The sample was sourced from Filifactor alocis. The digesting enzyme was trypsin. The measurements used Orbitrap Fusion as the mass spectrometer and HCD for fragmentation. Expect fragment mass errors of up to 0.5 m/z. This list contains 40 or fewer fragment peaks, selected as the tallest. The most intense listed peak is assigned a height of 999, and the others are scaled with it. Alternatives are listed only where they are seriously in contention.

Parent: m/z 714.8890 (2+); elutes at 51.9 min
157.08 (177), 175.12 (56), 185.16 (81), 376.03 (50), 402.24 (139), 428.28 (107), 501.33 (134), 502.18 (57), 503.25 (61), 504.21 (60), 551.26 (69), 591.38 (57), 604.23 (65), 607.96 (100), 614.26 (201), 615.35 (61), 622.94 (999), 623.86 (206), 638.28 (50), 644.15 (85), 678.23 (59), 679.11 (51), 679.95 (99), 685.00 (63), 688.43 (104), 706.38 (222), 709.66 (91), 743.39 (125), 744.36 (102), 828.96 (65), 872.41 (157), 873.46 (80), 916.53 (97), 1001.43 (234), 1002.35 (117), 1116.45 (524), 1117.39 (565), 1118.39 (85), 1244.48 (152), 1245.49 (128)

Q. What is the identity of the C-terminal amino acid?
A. It is arginine (R).

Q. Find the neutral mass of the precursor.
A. The value is 1427.763 Da, the product of (m/z − 1.00728) and 2.

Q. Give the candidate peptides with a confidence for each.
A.
1. AIKDEEEIVNLR [confident, 99%]

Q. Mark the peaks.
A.
157.08 → a2 or y1-H2O
175.12 → y1
185.16 → b2
402.24 → y3
428.28 → b4
501.33 → y4
502.18 → y4 iso1
614.26 → y5
615.35 → y5 iso1
622.94 → y10 2+
743.39 → y6
872.41 → y7
873.46 → y7 iso1
1001.43 → y8
1002.35 → y8 iso1
1116.45 → y9
1244.48 → y10
1245.49 → y10 iso1